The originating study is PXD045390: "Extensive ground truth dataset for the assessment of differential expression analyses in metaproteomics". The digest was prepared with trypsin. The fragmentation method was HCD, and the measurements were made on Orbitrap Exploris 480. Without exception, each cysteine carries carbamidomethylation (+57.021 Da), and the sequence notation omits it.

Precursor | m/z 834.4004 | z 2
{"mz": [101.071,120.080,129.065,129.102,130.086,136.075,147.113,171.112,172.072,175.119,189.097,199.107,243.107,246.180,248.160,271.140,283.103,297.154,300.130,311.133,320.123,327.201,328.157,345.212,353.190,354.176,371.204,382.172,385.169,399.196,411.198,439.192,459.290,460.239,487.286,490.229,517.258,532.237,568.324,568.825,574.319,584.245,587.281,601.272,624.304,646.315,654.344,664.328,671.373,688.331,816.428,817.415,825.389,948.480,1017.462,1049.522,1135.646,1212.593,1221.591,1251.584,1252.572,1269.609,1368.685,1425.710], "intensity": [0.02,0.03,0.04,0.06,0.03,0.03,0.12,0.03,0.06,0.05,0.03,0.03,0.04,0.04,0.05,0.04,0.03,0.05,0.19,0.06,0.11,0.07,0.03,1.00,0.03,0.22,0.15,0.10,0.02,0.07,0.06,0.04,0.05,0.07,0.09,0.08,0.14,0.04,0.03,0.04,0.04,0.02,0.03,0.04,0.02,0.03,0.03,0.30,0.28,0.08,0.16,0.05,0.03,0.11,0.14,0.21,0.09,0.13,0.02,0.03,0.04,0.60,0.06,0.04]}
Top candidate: GANGVGYTNYPDNVVK (99%)
Backbone bonds with an ion: 12 of 15 | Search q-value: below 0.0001 | Observed mass: 1666.786 Da | Order not fixed by the main ion series: G1-A2, N9-Y10, N13-V14
Ion assignments: a2 = 101.071 | b2 = 129.065 | y1-H2O = 129.102 | y1-NH3 = 130.086 | imm. Y = 136.075 | y1 = 147.113 | NG internal = 172.072 | b3 = 243.107 | y2 = 246.180 | NGV internal = 271.140 | b4-NH3 = 283.103 | b4 = 300.130 | a5 = 371.204 | b5-NH3 = 382.172 | b5 = 399.196 | b6-NH3 = 439.192 | y4 = 459.290 | y5 = 574.319 | b7-H2O = 601.272 | y6-NH3 = 654.344 | y6 = 671.373 | y7-H2O = 816.428 | y7-NH3 = 817.415 | precursor-H2O(2+) = 825.389 | y8 = 948.480 | y9 = 1049.522 | y10 = 1212.593 | y11-H2O = 1251.584 | y11-NH3 = 1252.572 | y11 = 1269.609 | y12 = 1368.685 | y13 = 1425.710